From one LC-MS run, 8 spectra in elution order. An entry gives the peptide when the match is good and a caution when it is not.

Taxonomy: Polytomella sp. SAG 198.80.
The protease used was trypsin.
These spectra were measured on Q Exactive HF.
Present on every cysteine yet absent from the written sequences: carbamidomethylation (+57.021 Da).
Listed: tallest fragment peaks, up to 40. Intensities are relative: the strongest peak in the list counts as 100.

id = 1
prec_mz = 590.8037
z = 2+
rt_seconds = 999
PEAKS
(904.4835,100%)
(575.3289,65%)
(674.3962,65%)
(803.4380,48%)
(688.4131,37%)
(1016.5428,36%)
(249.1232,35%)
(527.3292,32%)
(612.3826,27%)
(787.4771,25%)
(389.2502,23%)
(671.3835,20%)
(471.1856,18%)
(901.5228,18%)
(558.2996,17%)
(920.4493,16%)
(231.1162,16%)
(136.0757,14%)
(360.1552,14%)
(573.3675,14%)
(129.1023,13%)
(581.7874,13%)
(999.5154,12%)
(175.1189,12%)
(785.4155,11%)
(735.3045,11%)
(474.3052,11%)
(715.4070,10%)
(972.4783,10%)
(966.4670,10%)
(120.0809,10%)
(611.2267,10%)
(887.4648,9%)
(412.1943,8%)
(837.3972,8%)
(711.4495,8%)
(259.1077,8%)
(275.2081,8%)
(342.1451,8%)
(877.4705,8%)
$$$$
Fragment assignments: 275.2081 -> y2; 389.2502 -> y3; 575.3289 -> y4; 674.3962 -> y5; 803.4380 -> y6; 904.4835 -> y7; 129.1023 -> y1-H2O; 558.2996 -> y4-NH3; 887.4648 -> y7-NH3; 259.1077 -> b2-H2O; 360.1552 -> b3-H2O; 249.1232 -> a2; 120.0809 -> Imm-F
Proposed sequence: EFTEVWNKK
Confidence: confident
Error: +0.4 ppm | Backbone bonds with an ion: 6 of 8 | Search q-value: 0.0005

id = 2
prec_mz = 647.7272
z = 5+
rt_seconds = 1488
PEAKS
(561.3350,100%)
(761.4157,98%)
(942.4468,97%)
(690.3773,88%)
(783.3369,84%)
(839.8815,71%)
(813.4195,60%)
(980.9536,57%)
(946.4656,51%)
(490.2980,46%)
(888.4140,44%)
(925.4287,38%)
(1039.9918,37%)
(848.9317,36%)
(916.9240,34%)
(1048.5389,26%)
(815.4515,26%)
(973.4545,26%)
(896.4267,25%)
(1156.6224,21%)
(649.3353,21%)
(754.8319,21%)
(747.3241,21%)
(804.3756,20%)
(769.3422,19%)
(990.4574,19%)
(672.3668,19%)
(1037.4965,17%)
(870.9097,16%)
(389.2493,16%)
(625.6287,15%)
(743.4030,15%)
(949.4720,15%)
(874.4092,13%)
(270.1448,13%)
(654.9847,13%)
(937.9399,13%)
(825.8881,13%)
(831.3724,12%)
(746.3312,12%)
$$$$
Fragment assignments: 389.2493 -> y3; 490.2980 -> y4; 561.3350 -> y5; 690.3773 -> y6; 761.4157 -> y7; 1156.6224 -> y11; 1039.9918 -> b21 2+; 949.4720 -> b29 3+; 672.3668 -> y6-H2O; 743.4030 -> y7-H2O; 270.1448 -> b3-H2O
Proposed sequence: VSTLIGYGSPNKADSHDAHGAPLGQAEATLTR
Confidence: tentative

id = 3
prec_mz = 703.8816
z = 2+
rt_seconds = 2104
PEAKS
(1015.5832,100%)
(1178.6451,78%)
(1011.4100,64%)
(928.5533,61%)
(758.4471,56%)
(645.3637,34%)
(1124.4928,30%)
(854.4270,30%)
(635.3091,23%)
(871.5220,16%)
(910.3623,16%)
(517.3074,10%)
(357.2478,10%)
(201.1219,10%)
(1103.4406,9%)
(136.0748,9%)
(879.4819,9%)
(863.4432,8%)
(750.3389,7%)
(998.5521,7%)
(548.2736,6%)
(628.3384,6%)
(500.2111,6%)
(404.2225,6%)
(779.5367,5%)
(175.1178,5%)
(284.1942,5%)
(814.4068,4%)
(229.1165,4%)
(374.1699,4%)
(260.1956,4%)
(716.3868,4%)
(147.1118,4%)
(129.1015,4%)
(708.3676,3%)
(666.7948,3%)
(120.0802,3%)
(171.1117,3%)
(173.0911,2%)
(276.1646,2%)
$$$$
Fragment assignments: 175.1178 -> y1; 276.1646 -> y2; 404.2225 -> y3; 517.3074 -> y4; 645.3637 -> y5; 758.4471 -> y6; 871.5220 -> y7; 928.5533 -> y8; 1015.5832 -> y9; 1178.6451 -> y10; 229.1165 -> b2; 628.3384 -> y5-NH3; 998.5521 -> y9-NH3; 374.1699 -> b3-H2O; 201.1219 -> a2; 171.1117 -> internal GL; 284.1942 -> internal GLL; 136.0748 -> Imm-Y
Proposed sequence: EVYSGLLQLQTR
Confidence: confident
Error: -5.6 ppm | Backbone bonds with an ion: 10 of 11 | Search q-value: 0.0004

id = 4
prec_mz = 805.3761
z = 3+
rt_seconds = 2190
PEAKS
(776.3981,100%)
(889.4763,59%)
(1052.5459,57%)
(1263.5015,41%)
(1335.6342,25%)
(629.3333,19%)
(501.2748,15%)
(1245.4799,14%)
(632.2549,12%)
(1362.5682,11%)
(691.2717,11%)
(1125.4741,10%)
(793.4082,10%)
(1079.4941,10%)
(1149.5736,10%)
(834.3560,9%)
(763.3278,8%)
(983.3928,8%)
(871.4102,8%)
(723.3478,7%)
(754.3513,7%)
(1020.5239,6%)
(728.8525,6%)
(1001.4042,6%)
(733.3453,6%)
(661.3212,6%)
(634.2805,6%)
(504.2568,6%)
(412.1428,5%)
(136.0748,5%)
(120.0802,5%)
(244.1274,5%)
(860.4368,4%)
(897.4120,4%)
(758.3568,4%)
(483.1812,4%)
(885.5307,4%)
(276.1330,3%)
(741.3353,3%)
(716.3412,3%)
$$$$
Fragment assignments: 244.1274 -> y2; 501.2748 -> y4; 629.3333 -> y5; 776.3981 -> y6; 889.4763 -> y7; 1052.5459 -> y8; 1001.4042 -> b11; 1263.5015 -> b13; 632.2549 -> b13 2+; 1362.5682 -> b14; 763.3278 -> b15 2+; 412.1428 -> b5-H2O; 483.1812 -> b6-H2O; 983.3928 -> b11-H2O; 1245.4799 -> b13-H2O; 276.1330 -> internal FQ; 120.0802 -> Imm-F; 136.0748 -> Imm-Y
Proposed sequence: EGGGEAEKGGEFDVYIFQTRPQ
Confidence: fairly confident
Error: -5.0 ppm | Backbone bonds with an ion: 8 of 21 | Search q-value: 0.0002

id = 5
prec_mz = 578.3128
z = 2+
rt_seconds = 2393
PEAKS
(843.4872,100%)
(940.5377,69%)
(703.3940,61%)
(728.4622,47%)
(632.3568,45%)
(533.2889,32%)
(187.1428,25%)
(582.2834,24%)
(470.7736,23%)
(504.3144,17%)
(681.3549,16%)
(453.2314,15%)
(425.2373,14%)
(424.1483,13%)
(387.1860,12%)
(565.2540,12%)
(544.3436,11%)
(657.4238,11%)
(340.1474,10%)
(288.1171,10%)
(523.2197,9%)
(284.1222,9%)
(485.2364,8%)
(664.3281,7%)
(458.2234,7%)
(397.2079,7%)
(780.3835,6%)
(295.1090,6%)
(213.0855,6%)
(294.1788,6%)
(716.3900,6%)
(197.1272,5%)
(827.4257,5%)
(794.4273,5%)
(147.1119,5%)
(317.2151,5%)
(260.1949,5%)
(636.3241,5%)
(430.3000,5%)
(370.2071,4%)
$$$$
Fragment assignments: 147.1119 -> y1; 317.2151 -> y3; 533.2889 -> y5; 632.3568 -> y6; 703.3940 -> y7; 340.1474 -> b3; 453.2314 -> b4; 197.1272 -> a2; 425.2373 -> a4; 288.1171 -> internal SEA; 387.1860 -> internal AVSE
Proposed sequence: (pyro)-QIDLAVSEAVK
Confidence: confident
Error: -6.3 ppm | Backbone bonds with an ion: 6 of 10 | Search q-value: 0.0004
Probably co-isolated: TLPDALNAVLK, charge 2, m/z 577.84; its peaks: 260.1949 -> y2; 430.3000 -> y4; 544.3436 -> y5; 657.4238 -> y6; 728.4622 -> y7; 843.4872 -> y8; 940.5377 -> y9

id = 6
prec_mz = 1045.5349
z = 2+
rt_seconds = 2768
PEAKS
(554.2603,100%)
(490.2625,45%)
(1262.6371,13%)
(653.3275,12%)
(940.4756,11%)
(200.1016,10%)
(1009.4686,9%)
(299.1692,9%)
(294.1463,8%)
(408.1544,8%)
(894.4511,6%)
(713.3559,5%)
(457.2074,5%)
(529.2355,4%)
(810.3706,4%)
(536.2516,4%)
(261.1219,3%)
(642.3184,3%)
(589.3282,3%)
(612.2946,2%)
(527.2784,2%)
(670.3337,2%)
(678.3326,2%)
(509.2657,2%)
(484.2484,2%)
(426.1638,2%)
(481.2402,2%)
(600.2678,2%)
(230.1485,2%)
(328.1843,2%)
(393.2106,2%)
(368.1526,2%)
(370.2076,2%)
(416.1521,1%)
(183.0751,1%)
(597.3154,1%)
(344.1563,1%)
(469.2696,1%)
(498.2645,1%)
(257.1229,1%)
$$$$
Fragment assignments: 294.1463 -> y2; 457.2074 -> y3; 554.2603 -> y4; 653.3275 -> y5; 200.1016 -> b2; 299.1692 -> b3; 527.2784 -> b5; 713.3559 -> b6; 940.4756 -> b8; 230.1485 -> y2-CH4SO; 393.2106 -> y3-CH4SO; 490.2625 -> y4-CH4SO; 536.2516 -> y4-H2O; 589.3282 -> y5-CH4SO; 183.0751 -> b2-NH3; 509.2657 -> b5-H2O; 810.3706 -> b7-NH3; 257.1229 -> internal QQ; 261.1219 -> internal PY; 328.1843 -> internal VLD; 370.2076 -> internal LQQ; 408.1544 -> internal PYM(ox); 416.1521 -> internal DWN; 469.2696 -> internal QQLV; 484.2484 -> internal NLQQ; 498.2645 -> internal LQQQ; 529.2355 -> internal LDWN
Proposed sequence: AQVLDWNLQQQLVPYM(ox)K
Confidence: confident
Error: -5.5 ppm | Backbone bonds with an ion: 9 of 16 | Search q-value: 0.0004

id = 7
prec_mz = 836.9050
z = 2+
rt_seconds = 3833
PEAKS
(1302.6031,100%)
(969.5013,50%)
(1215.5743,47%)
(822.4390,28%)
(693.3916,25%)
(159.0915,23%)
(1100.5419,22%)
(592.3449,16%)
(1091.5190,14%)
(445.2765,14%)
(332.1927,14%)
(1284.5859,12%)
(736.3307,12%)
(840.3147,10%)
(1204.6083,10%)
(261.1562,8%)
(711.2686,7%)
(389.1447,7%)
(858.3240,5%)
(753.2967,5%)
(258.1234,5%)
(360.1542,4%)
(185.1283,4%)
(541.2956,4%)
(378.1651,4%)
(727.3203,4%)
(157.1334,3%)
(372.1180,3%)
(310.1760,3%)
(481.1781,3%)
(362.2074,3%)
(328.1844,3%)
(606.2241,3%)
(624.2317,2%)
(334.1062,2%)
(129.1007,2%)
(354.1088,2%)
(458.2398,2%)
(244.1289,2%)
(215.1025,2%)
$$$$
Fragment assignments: 261.1562 -> y2; 332.1927 -> y3; 445.2765 -> y4; 592.3449 -> y5; 693.3916 -> y6; 822.4390 -> y7; 969.5013 -> y8; 1100.5419 -> y9; 1215.5743 -> y10; 1302.6031 -> y11; 185.1283 -> b2; 458.2398 -> b4; 129.1007 -> y1-H2O; 244.1289 -> y2-NH3; 1284.5859 -> y11-H2O; 736.3307 -> y12-NH3 2+; 157.1334 -> a2; 258.1234 -> internal AW; 334.1062 -> internal SDM; 360.1542 -> internal FET-H2O; 362.2074 -> internal TFL; 378.1651 -> internal FET; 389.1447 -> internal WSD; 481.1781 -> internal SDMF; 159.0915 -> Imm-W
Proposed sequence: IAWSDMFETFLANK
Confidence: confident
Error: -0.7 ppm | Backbone bonds with an ion: 11 of 13 | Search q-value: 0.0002

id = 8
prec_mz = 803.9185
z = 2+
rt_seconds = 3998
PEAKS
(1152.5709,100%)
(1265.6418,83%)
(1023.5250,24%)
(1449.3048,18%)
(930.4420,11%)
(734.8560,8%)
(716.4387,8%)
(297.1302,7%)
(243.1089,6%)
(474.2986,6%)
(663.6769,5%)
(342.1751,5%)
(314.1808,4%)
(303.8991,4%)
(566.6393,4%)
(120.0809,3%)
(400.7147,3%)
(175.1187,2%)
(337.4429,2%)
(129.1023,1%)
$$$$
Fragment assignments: 175.1187 -> y1; 474.2986 -> y4; 716.4387 -> y6; 1023.5250 -> y8; 1152.5709 -> y9; 1265.6418 -> y10; 243.1089 -> b3; 342.1751 -> b4; 314.1808 -> a4; 120.0809 -> Imm-F
Proposed sequence: AGNVIECFIEVLSR
Confidence: confident
Error: +2.5 ppm | Backbone bonds with an ion: 7 of 13 | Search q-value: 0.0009